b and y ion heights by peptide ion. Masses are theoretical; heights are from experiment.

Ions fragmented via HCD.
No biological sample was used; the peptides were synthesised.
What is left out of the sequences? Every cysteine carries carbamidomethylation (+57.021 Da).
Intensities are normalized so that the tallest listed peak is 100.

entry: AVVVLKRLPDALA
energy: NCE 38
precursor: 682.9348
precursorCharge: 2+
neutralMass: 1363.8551
mzs: [171.113,270.181,996.620,1095.688,883.536,1194.757,755.441,369.250,766.530,203.139,597.882,1091.693,546.350,486.256,879.614,548.348,1162.731,498.814,599.340,647.416,581.869,638.411,274.176]
intensities: [100,90,54,45,38,25,18,17,13,10,10,10,8,7,7,6,5,3,3,3,2,2,1]
ann: ["b2","b3","y9","y10","y8","y11","y7","b4","b7","y2","y11++","b10","b10++","y5","b8","y10++","b11","y9++","y6","y12++","b11++","b12++","y3"]

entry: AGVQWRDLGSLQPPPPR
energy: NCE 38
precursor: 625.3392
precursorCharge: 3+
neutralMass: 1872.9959
mzs: [563.330,466.277,369.224,282.169,1070.538,233.642,175.119,813.400,228.134,1183.622,691.389,983.506,272.172,1311.680,759.912,698.373,926.484,129.066,356.193]
intensities: [100,43,23,18,16,11,9,8,7,7,6,6,5,5,3,2,2,1,1]
ann: ["y5","y4","y3","y5++","b10","y4++","y1","b7","b3","b11","y6","b9","y2","b12","y13++","b6","b8","b2","b4"]

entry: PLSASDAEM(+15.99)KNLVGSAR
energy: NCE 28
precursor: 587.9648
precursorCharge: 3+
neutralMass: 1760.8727
mzs: [776.375,832.917,211.144,390.210,489.278,716.405,697.341,732.859,596.311,602.362,298.176,496.271,653.825,571.272,580.766,844.500,637.308,771.352,175.119,369.213,422.754,918.387,991.535,333.188,523.745,560.793]
intensities: [100,26,23,16,16,15,13,12,10,8,6,5,5,4,4,4,3,3,2,2,2,2,2,1,1,1]
ann: ["y15++","y16++","b2","y4","y5","y7","y13++","y14++","y11++","y6","b3","y9++","y12++","b6","b11++","y8","b12++","b8","y1","b4","y8++","b9","y9","y3","b10++","y10++"]

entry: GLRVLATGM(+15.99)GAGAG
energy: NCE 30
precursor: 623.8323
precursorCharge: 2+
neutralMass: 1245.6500
mzs: [610.404,539.366,486.768,550.798,1043.567,522.287,915.508,458.258,711.451,972.530,768.473,204.098,327.214,147.076,332.156,171.113,426.282,1100.588,637.261,275.135,384.740,708.298,536.213,1076.552,586.316]
intensities: [100,97,89,46,42,39,38,37,35,35,32,28,28,26,26,24,19,18,13,10,10,10,8,8,6]
ann: ["b6","b5","b10++","b12++","b11","b11++","b9","b9++","b7","b10","b8","y3","b3","y2","y5","b2","b4","b12","y8","y4","b8++","y9","y7","y12","b13++"]

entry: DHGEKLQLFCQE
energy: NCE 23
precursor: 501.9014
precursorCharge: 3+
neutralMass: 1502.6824
mzs: [614.793,534.777,148.060,678.822,461.243,253.093,276.119,404.701,439.157,436.150,680.336,808.395,1068.547,921.479]
intensities: [100,83,46,37,19,9,6,5,4,3,3,3,3,2]
ann: ["b10++","b9++","y1","b11++","b8++","b2","y2","b7++","b4","y3","b6","b7","b9","b8"]

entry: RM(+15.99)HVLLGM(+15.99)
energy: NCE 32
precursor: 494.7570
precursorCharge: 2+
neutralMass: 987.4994
mzs: [166.053,223.075,653.355,540.271,441.203,270.639,766.439,327.181,336.159,823.461,412.234,449.243,383.723,304.144]
intensities: [100,83,51,42,34,30,25,24,23,12,6,6,5,3]
ann: ["y1","y2","b5","b4","b3","b4++","b6","b5++","y3","b7","b7++","y4","b6++","b2"]

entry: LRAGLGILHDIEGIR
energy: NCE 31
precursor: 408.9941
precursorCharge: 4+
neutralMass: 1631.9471
mzs: [398.251,702.378,420.222,568.357,345.224,476.764,839.437,587.351,561.817,523.809,175.119,474.267,511.335,270.192,952.521,794.525,681.441,341.230,466.295,507.295,533.306,288.203]
intensities: [100,78,77,45,41,34,33,31,27,22,20,20,16,9,9,7,6,5,3,3,3,1]
ann: ["b4","y6","y7++","b6","y3","y8++","y7","y5","y10++","b10++","y1","y4","b5","b2","y8","b8","b7","b3","b9++","y14+++","y9++","y2"]

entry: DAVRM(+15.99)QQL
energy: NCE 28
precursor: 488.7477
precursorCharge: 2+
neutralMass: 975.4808
mzs: [717.335,187.071,359.171,691.356,845.393,423.200,589.276,790.424,442.241,132.102,286.140,260.160,395.716,295.142]
intensities: [100,99,59,54,50,37,33,32,29,23,20,11,6,3]
ann: ["b6","b2","b6++","y5","b7","b7++","b5","y6","b4","y1","b3","y2","y6++","b5++"]